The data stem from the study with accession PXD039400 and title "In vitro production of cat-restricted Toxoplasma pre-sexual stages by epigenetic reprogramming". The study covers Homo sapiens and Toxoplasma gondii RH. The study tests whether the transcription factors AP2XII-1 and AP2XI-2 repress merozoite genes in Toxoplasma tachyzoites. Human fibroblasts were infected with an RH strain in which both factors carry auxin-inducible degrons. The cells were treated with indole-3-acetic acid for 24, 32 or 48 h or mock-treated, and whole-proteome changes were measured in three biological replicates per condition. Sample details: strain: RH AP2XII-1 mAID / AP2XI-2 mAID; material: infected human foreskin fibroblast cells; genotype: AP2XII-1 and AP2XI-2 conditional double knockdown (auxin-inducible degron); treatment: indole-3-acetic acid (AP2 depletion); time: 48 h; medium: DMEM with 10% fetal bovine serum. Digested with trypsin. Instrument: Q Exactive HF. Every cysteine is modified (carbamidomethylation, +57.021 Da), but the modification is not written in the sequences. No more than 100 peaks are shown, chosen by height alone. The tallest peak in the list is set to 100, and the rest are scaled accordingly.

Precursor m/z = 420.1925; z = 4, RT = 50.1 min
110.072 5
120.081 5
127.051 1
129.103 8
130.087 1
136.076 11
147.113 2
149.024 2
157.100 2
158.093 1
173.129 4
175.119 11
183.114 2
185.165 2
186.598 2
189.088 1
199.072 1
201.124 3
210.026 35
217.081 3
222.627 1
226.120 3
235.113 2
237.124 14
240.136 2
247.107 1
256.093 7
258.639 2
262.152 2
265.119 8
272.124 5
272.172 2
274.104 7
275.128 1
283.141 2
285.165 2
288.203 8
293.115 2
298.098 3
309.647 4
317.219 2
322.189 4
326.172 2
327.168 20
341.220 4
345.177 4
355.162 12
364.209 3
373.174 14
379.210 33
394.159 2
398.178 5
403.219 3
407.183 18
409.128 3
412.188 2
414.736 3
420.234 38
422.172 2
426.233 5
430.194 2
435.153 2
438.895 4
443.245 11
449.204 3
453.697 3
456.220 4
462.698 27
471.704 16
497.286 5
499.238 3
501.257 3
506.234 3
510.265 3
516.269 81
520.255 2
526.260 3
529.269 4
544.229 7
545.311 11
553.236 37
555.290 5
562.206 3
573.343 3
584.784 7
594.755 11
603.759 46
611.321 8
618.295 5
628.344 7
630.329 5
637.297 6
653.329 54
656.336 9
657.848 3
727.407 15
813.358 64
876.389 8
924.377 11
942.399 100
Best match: VGDTVTYECHHGFR, confident, 99%
Chemical formula: C72H104N22O23S
Monoisotopic mass: 1676.7365 Da
Precursor mass error: +2.6 ppm
Matched intensity: 69%
Bonds covered: 12 of 13
Observed mass: 1676.741 Da
Identified fragments:
y7+	942.399
y4+	516.269
y6+	813.358
y5+	653.329
y9++	603.759
y8++	553.236
y3+	379.210
y7-H2O++	462.698
y5++	327.168
y6++	407.183
y7++	471.704
TY-CO internal	237.124
b4+	373.174
b4-H2O+	355.162
y1+	175.119
Y immonium	136.076
y9-H2O++	594.755
a2+	129.103
TY internal	265.119
GDT-H2O internal	256.093
GDT internal	274.104
y8-H2O++	544.229
F immonium	120.081
H immonium	110.072
b3+	272.124
TV-CO internal	173.129
y2+	322.189
a4+	345.177
y4-NH3+	499.238
TV internal	201.124
CH internal	298.098
DT internal	217.081
b2+	157.100
YE internal	293.115
y4++	258.639
TV-H2O internal	183.114
TYE internal	394.159
DT-H2O internal	199.072
y1-NH3+	158.093
TY-H2O internal	247.107
HH internal	275.128
DT-CO internal	189.088